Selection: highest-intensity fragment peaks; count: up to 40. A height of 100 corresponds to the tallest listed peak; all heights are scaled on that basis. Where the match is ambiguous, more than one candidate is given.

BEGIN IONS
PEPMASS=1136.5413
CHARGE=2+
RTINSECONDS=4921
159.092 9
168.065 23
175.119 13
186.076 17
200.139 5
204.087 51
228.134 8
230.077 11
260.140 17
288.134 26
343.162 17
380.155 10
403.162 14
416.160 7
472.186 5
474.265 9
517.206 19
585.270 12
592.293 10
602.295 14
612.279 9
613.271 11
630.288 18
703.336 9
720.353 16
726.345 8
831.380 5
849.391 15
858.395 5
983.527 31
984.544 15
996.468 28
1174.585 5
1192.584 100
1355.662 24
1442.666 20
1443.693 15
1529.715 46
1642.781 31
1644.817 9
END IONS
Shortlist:
- TWDNILSSYPVFEQQESTK (high)
Elemental formula: C102H150N24O35 | Calculated monoisotopic mass: 2271.0695 Da | Error: -0.7 ppm | Species: Dreissena polymorpha | Measured neutral mass: 2271.068 Da
Peaks accounted for: 592.293 y5; 720.353 y6; 849.391 y7; 996.468 y8; 1192.584 y10; 1355.662 y11; 1442.666 y12; 1529.715 y13; 1642.781 y14; 288.134 b2; 403.162 b3; 517.206 b4; 630.288 b5; 703.336 y6-NH3; 831.380 y7-H2O; 1174.585 y10-H2O; 612.279 b5-H2O; 613.271 b5-NH3; 726.345 b6-NH3; 260.140 a2; 602.295 a5; 200.139 internal NI-CO; 228.134 internal NI; 230.077 internal DN; 343.162 internal DNI; 416.160 internal WDN; 159.092 imm(W)

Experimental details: The material is from Dreissena polymorpha. The peptides come from proteins digested with trypsin. The data come from Q Exactive HF.